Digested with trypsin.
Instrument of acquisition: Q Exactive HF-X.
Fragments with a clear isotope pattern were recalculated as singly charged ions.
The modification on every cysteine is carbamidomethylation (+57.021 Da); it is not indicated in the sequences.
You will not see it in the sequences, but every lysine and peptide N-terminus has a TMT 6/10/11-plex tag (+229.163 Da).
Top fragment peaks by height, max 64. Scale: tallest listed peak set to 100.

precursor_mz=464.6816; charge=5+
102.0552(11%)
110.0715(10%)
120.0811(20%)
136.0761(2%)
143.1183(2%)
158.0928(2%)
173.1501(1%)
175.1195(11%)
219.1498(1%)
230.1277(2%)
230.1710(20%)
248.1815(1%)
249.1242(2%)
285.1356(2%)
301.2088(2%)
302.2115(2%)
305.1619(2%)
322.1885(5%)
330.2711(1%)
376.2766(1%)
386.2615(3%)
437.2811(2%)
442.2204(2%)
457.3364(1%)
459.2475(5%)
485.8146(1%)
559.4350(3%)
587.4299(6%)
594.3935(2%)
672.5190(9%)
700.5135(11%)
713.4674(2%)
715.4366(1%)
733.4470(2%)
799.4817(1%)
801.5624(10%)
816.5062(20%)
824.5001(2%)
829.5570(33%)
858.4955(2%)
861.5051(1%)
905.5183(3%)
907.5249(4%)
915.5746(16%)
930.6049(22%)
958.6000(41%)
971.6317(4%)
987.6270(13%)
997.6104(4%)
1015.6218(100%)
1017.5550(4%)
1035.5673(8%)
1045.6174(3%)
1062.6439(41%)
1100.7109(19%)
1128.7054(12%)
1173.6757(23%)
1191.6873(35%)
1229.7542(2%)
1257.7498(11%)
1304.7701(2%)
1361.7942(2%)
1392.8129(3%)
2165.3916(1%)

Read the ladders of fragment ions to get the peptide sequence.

Precursor at m/z 464.6816 and 5+, hence neutral mass 2318.372 Da.

y series (read from the C-terminus; start 19.018, water plus a proton):
y1 175.1195: +156.1017 = R
y2 322.1885: +147.0690 = F
y3 459.2475: +137.0590 = H
y4 816.5062: +357.2587 = K(+229.16)
y5 915.5746: +99.0684 = V
y6 1062.6439: +147.0693 = F
y7 1191.6873: +129.0434 = E
y8 1304.7701: +113.0828 = L/I
y9 1361.7942: +57.0241 = G
Intact peptide (MH+) less the final y ion: 957.58 = unidentified residues

Starting from a proton (1.007), the b series reads from the N-terminus:
b1 587.4299: +586.4226 = K(+229.16) with the terminal +229.16
b2 700.5135: +113.0836 = L/I
b3 829.5570: +129.0435 = E
b4 958.6000: +129.0430 = E
b5 1015.6218: +57.0218 = G
b6 1128.7054: +113.0836 = L/I
b7 1257.7498: +129.0444 = E

So the match is KIEEGIEFVKHFR, and its mass works out to 2318.372 Da. The mass differences alone cannot distinguish L from I.

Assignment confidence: 0.99
Assignments:
y1+	175.1195
y2+	322.1885
y3+	459.2475
y3++	230.1277
y4+	816.5062
y5+	915.5746
y6+	1062.6439
y7+	1191.6873
y8+	1304.7701
y9+	1361.7942
b1+	587.4299
b2+	700.5135
b3+	829.5570
b4+	958.6000
b5+	1015.6218
b6+	1128.7054
b7+	1257.7498
y1-NH3+	158.0928
y2-NH3+	305.1619
y3-NH3+	442.2204
y4-NH3+	799.4817
y6-NH3+	1045.6174
y7-H2O+	1173.6757
b5-H2O+	997.6104
a1+	559.4350
a2+	672.5190
a3+	801.5624
a4+	930.6049
a5+	987.6270
a6+	1100.7109
a7+	1229.7542
internal HF	285.1356
internal VK	457.3364
internal VKH	594.3935
internal EFVK	733.4470
immonium E	102.0552
immonium H	110.0715
immonium F	120.0811
intact tag	230.1710